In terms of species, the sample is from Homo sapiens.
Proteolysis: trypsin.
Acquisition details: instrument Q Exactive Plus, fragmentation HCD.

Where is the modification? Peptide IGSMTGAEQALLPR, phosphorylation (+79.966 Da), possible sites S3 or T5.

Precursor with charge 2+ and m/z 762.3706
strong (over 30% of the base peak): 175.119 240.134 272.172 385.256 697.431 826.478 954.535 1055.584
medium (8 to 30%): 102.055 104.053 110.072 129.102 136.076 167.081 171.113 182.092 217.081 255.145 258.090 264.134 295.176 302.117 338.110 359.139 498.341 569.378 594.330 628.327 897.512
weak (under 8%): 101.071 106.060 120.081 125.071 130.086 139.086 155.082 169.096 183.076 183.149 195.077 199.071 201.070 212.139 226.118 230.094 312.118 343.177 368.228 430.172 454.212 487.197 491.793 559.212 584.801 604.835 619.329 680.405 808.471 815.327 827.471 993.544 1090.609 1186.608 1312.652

ion(s): b3 at 338.110, y10 at 1055.584 and y11 at 1186.608 | fits: S3 | does not fit: T5. It is on S3, making the peptide IGS[Phospho]MTGAEQALLPR.

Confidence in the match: 99%
Assigned peaks:
* 101.07 = imm. Q
* 102.06 = imm. E
* 104.05 = imm. M
* 171.11 = b2
* 175.12 = y1
* 240.13 = b3-H3PO4
* 255.15 = y2-NH3
* 272.17 = y2
* 338.11 = b3
* 368.23 = y3-NH3
* 385.26 = y3
* 498.34 = y4
* 569.38 = y5
* 584.80 = y11-H2O++
* 628.33 = y12-H3PO4++
* 680.41 = y6-NH3
* 697.43 = y6
* 808.47 = y7-H2O
* 826.48 = y7
* 897.51 = y8
* 954.54 = y9
* 1055.58 = y10
* 1186.61 = y11
* 1312.65 = y13-H3PO4